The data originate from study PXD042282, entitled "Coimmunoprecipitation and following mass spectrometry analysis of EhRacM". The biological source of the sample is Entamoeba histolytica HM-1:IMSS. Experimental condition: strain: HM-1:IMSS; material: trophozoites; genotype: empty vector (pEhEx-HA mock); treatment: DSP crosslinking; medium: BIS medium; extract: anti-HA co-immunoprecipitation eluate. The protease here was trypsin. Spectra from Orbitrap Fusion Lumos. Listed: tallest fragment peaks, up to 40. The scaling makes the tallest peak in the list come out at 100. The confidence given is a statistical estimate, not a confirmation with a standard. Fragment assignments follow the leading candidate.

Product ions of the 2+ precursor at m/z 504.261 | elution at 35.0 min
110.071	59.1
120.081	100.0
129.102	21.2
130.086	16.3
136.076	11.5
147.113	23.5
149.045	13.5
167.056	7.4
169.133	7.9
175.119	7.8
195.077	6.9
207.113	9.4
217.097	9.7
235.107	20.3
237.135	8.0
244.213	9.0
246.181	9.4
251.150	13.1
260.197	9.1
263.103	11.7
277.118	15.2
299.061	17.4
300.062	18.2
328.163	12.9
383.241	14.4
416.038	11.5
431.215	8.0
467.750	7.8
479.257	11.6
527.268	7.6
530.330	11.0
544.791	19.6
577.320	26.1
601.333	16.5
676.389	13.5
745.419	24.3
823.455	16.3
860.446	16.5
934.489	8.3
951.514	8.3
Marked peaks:
immonium F	120.081
y1-H2O	129.102
y1-NH3	130.086
y1	147.113
a2	235.107
y2	260.197
b2	263.103
y5	530.330
y7	745.419
y8	860.446
Sequence: FDSQGNVIK
Chance of being right: 99%
Modifications: none; Formula: C44H70N12O15; Calculated monoisotopic mass: 1006.5084 Da; Intensity explained: 38%; Bond coverage: 5 of 8; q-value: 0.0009; Protein: Transmembrane protein (EHI_111800, C4M578); Location: 205-213; Organism: Entamoeba histolytica; Neutral mass: 1006.507 Da
Probably mixed in: NPVLHQFVGHHVK/3 at m/z 504.61, with y2 246.181, y3 383.241, y5 577.320, y6 676.389, y7 823.455, y8 951.514